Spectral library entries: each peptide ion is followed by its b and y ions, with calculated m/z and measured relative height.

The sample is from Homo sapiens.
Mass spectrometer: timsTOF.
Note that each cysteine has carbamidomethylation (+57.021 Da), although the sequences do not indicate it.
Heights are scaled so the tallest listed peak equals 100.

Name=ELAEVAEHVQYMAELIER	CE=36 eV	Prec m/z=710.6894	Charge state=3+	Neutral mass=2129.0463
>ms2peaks
443.214 ... 96 [b4]
530.330 ... 39 [y4]
613.319 ... 60 [b6]
635.309 ... 100 [b11 2+]
659.372 ... 20 [y5]
694.853 ... 59 [y11 2+]
730.409 ... 86 [y6]
759.375 ... 89 [y12 2+]
794.893 ... 61 [y13 2+]
844.427 ... 59 [y14 2+]
861.450 ... 42 [y7]
908.949 ... 61 [y15 2+]
944.467 ... 8 [y16 2+]
1024.513 ... 44 [y8]
1152.572 ... 26 [y9]
1251.640 ... 18 [y10]
//

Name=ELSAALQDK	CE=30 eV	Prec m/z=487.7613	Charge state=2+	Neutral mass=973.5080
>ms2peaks
262.140 ... 81 [y2]
330.166 ... 27 [b3]
390.198 ... 48 [y3]
472.240 ... 62 [b5]
503.282 ... 100 [y4]
574.320 ... 76 [y5]
645.357 ... 8 [y6]
732.389 ... 91 [y7]
845.473 ... 83 [y8]
//

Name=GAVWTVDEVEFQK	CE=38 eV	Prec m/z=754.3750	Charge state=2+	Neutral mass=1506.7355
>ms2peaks
414.214 ... 51 [b4]
422.240 ... 68 [y3]
515.261 ... 48 [b5]
551.282 ... 76 [y4]
650.351 ... 40 [y5]
779.393 ... 47 [y6]
894.420 ... 86 [y7]
993.489 ... 60 [y8]
1094.536 ... 100 [y9]
//

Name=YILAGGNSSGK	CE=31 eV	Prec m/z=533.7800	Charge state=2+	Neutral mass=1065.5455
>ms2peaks
378.198 ... 100 [y4]
492.241 ... 75 [y5]
549.263 ... 55 [y6]
606.284 ... 75 [y7]
677.321 ... 64 [y8]
776.394 ... 21 [b8]
790.405 ... 79 [y9]
//

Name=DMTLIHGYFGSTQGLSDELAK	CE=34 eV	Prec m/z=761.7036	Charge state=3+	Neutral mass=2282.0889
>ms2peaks
331.234 ... 38 [y3]
348.122 ... 56 [b3]
461.206 ... 36 [b4]
480.753 ... 62 [y9 2+]
531.277 ... 32 [y10 2+]
568.266 ... 40 [b10 2+]
574.291 ... 49 [b5]
574.793 ... 36 [y11 2+]
575.304 ... 21 [y5]
603.304 ... 38 [y12 2+]
662.336 ... 72 [y6]
676.838 ... 45 [y13 2+]
711.349 ... 32 [b6]
754.846 ... 41 [b14 2+]
768.371 ... 18 [b7]
775.420 ... 33 [y7]
811.388 ... 49 [b15 2+]
832.441 ... 100 [y8]
931.434 ... 36 [b8]
960.500 ... 49 [y9]
976.938 ... 90 [b18 2+]
1019.018 ... 60 [y19 2+]
1061.547 ... 6 [y10]
1078.503 ... 66 [b9]
1135.524 ... 34 [b10]
1205.601 ... 24 [y12]
1222.556 ... 44 [b11]
//

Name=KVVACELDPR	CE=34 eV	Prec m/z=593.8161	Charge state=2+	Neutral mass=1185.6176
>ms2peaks
272.172 ... 76 [y2]
327.239 ... 73 [b3]
387.199 ... 59 [y3]
398.276 ... 58 [b4]
500.283 ... 45 [y4]
687.349 ... 50 [b6]
789.356 ... 100 [y6]
800.433 ... 9 [b7]
860.393 ... 40 [y7]
915.460 ... 33 [b8]
959.461 ... 45 [y8]
1058.530 ... 48 [y9]
//